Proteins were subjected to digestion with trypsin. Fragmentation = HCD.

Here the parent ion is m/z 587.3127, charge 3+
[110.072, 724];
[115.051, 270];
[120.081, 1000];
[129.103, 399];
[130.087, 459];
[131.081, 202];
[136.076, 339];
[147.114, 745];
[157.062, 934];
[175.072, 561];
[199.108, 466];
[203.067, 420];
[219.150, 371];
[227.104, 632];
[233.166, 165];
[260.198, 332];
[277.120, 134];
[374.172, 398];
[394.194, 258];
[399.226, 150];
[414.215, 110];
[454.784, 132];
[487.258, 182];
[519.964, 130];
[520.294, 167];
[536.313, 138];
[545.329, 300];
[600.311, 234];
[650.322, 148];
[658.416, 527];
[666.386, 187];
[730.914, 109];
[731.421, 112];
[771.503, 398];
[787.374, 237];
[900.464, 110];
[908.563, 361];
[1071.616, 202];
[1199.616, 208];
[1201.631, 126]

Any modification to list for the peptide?
No.

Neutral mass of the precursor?
1758.916 Da, the result of (m/z minus 1.00728) times 3.

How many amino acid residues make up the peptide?
15 residues long.

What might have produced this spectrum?
SDPEFLYHILGEVIK
Posterior probability: 99%

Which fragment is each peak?
120.081: immonium F; 147.114: y1; 110.072: immonium H; 227.104: PE internal; 175.072: a2; 658.416: y6; 199.108: PE-CO internal; 130.087: y1-NH3; 203.067: b2; 129.103: y1-H2O; 374.172: PEF internal; 771.503: y7; 908.563: y8; 136.076: immonium Y; 260.198: y2; 545.329: y5; 1071.616: y9; 666.386: y11++; 487.258: PEFL internal; 520.294: y13+++ isotope; 399.226: LGEV internal; 650.322: PEFLY internal; 536.313: y9++; 277.120: EF internal; 454.784: y8++; 519.964: y13+++; 731.421: y12++ isotope; 414.215: LYH internal; 730.914: y12++